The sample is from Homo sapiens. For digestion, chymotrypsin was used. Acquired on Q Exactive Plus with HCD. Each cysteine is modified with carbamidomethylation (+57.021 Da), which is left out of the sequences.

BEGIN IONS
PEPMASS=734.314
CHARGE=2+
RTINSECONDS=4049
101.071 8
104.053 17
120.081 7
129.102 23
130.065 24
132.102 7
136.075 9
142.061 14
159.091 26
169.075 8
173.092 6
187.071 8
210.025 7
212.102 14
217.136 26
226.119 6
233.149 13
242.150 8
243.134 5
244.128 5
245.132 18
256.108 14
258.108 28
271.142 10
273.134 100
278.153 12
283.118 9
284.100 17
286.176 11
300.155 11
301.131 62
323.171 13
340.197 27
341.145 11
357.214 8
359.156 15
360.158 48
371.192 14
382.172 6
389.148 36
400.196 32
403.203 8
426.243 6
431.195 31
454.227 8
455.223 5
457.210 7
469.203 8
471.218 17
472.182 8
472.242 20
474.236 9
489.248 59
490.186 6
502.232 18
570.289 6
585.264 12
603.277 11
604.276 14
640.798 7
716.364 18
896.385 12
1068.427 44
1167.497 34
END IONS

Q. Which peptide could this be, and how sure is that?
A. NWVGDYEDPNKM (99%)

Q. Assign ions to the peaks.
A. y2 = 278.153, y4 = 489.248, y5 = 604.276, y7 = 896.385, y9 = 1068.427, y10 = 1167.497, b2 = 301.131, b3 = 400.196, b2-H2O = 283.118, b2-NH3 = 284.100, a2 = 273.134, int(PN) = 212.102, int(PNK) = 340.197, int(DPNK) = 455.223, M immonium = 104.053, Y immonium = 136.075, W immonium = 159.091

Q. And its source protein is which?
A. Connector enhancer of kinase suppressor of ras 2 (CNKSR2, Q8WXI2), residues 447 to 458.

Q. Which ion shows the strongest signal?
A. The annotation at m/z 273.134 is a2, which stands for the first 2 residues (NW), charge 1+, minus CO.

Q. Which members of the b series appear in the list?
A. b2 and b3.

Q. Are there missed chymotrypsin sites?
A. Yes, 2; the enzyme did not cut after W2 and Y6.